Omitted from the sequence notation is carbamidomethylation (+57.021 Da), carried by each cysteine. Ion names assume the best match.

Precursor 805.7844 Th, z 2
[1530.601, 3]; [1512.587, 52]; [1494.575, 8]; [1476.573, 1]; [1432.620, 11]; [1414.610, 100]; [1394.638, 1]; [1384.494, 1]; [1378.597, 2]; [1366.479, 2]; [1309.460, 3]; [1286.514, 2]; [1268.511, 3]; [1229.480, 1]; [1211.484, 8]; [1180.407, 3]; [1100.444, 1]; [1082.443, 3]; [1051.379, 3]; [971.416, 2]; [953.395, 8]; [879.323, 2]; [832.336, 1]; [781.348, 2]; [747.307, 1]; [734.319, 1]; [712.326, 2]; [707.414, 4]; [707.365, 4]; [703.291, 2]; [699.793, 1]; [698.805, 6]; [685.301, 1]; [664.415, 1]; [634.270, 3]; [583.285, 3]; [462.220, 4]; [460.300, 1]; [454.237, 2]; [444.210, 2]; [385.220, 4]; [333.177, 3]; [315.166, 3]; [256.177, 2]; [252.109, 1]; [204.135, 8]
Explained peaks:
  204.135 y2
  333.177 y3
  462.220 y4
  634.270 y6
  256.177 b2
  385.220 b3
  315.166 y3-H2O
  444.210 y4-H2O
  703.291 y7-H3PO4
  832.336 y8-H3PO4
  454.237 b4-H3PO4
  583.285 b5-H3PO4
  712.326 b6-H3PO4
  879.323 b7-H3PO4
  1051.379 b9-H3PO4
  1180.407 b10-H3PO4
  1309.460 b11-H3PO4
  1366.479 b12-H3PO4
Sequences that fit:
1. RVES[+79.9663]EES[+79.9663]GDEEGK: 0.99
Elemental formula: C56H93N17O34P2
Monoisotopic mass: 1609.5546 Da
Error: -0.2 ppm
Intensity explained: 19%
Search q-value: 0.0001
Source protein: Protein phosphatase 1 regulatory subunit 7 (PPP1R7, Q15435)
Protein positions: 21-33
Species: Homo sapiens

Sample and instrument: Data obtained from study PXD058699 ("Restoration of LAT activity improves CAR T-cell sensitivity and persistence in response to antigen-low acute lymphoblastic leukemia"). The sample originates from Homo sapiens. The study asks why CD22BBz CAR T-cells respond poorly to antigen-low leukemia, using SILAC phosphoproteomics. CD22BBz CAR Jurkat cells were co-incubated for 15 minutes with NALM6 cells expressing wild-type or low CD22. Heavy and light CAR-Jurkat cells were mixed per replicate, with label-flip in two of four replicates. The peptides come from proteins digested with trypsin. Data were collected on Q Exactive HF-X. Fragment m/z values are singly charged equivalents where a charge could be assigned, and as recorded otherwise.